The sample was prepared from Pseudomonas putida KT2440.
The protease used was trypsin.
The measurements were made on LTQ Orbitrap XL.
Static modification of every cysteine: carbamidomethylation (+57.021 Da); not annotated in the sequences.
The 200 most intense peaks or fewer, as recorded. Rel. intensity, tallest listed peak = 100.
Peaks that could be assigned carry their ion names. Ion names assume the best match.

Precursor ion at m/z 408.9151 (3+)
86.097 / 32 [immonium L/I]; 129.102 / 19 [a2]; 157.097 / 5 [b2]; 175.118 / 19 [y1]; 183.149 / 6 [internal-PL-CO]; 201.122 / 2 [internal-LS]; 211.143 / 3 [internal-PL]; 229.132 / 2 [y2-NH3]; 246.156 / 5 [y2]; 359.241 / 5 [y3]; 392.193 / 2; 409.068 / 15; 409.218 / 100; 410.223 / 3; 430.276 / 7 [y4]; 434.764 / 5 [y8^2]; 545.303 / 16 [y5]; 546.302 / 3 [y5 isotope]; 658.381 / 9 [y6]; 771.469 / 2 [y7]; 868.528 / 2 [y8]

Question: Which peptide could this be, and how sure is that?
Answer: GVLSPLLDAIAR
ID confidence: 99%